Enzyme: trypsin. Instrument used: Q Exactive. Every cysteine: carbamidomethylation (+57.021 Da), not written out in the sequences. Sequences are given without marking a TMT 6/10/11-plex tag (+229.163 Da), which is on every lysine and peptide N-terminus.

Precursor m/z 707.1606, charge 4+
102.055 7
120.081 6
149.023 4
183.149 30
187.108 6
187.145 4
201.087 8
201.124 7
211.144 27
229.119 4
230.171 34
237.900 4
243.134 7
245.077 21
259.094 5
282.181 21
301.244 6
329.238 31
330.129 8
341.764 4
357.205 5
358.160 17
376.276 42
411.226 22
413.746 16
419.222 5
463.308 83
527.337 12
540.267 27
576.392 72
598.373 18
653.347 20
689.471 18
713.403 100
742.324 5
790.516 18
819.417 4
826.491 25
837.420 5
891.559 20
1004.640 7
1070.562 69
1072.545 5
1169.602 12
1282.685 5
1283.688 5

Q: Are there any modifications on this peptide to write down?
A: None to report.

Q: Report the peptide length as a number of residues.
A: Residue count: 22.

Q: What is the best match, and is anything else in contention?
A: VPTADLEDVLPLAEEITTILSK, very high

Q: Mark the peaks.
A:
376.276	y1
463.308	y2
576.392	y3
689.471	y4
790.516	y5
891.559	y6
1004.640	y7
329.238	b1
527.337	b3
598.373	b4
713.403	b5
826.491	b6
1070.562	b8
1169.602	b9
1282.685	b10
301.244	a1
183.149	internal LP-CO
201.087	internal AE
201.124	internal LS
211.144	internal LP
229.119	internal DL
243.134	internal LE
245.077	internal ED
259.094	internal EE
282.181	internal PLA
330.129	internal AEE
358.160	internal DLE
411.226	internal PLAE
540.267	internal PLAEE
653.347	internal PLAEEI
102.055	E immonium
230.171	tag ion
1283.688	b10 iso1

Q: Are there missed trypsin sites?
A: The peptide contains none.

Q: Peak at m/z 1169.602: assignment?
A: The ion observed at m/z 1169.602 is b9. It represents the first 9 residues (VPTADLEDV), charge 1+.

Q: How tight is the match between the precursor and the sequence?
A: We calculate m/z 707.1595, so the error is +1.5 ppm.

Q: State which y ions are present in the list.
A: y1, y2, y3, y4, y5, y6 and y7.